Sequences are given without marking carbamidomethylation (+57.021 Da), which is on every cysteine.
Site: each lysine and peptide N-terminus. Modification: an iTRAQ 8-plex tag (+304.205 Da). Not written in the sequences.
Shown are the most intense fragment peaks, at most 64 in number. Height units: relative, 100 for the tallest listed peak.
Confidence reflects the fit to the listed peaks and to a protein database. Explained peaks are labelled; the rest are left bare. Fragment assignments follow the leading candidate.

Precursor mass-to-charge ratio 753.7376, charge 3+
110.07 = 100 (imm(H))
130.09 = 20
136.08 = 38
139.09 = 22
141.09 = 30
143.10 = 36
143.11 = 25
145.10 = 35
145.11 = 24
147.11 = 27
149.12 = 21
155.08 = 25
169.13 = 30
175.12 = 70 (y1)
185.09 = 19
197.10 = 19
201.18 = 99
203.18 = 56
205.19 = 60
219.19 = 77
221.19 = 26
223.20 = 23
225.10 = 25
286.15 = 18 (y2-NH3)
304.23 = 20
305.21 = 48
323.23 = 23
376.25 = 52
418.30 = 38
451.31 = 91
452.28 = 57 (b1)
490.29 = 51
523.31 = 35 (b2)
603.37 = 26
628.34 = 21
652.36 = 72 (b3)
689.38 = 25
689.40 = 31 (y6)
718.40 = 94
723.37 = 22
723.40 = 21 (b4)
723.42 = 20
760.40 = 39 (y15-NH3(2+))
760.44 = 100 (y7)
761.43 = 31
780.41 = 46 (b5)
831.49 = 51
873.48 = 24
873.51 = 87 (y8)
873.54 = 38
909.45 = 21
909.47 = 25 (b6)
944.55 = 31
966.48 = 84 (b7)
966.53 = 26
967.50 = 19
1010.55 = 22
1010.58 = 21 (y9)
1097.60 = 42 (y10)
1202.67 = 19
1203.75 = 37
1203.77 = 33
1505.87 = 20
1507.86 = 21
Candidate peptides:
1. FAEAGEGPVSHLATTALQR: 0.99
Elemental formula: C92[13C]7H159N28[15N]O31
Bonds covered: 13 of 18
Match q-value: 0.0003
Organism: Felis catus
Precursor neutral mass: 2258.191 Da

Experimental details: Species sampled: Felis catus. Sample details: time: 7 days post-infection. Proteins were digested with trypsin. These spectra were measured on TripleTOF 5600.